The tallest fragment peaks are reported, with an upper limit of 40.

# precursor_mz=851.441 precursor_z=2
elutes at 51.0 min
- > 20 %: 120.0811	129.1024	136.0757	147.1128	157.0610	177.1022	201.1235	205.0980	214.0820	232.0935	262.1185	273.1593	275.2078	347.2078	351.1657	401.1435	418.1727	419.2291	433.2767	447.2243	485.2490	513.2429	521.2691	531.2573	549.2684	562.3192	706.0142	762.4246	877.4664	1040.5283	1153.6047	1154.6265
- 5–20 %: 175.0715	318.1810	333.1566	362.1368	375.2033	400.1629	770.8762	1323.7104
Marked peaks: y1 +K (147.11), y2 +K (275.21), y4 +SA (433.28), y5 +E (562.32), y7 +TV (762.42), y8 +D (877.47), y9 +Y (1040.53), y10 +I (1153.60), y12 +GL (1323.71), b2 +SS (175.07), b3 +G (232.09), b6 +FGL (549.27), y1-H2O (129.10), b2-H2O (157.06), b3-H2O (214.08), b5-H2O (418.17), b6-H2O (531.26), a6 (521.27), int(GF-CO) (177.10), int(TV) (201.12), int(GF) (205.10), int(GFG) (262.12), int(FGL) (318.18), int(GFGL) (375.20), immonium F (120.08), immonium Y (136.08)
Hits:
  SSGFGLIYDTVESAKK	very strong, 99%
Elemental formula: C76H120N18O26
Calculated monoisotopic mass: 1700.8621 Da
Intensity explained: 75%
Backbone bonds with an ion: 11 of 15
Order taken from the database: G5-L6, T10-V11, S13-A14

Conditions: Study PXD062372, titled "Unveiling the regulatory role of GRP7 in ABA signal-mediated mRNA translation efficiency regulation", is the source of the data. The specimen is from Arabidopsis thaliana. Experimental condition: material: seedlings, 3 days old; strain: Col-0; genotype: pACTIN2::FLAG-eL18y transgenic; extract: anti-FLAG immunoprecipitate; method: in-gel digest, nanoLC-MS/MS Q Exactive. The digestion used trypsin. The technique used to fragment the peptides was HCD.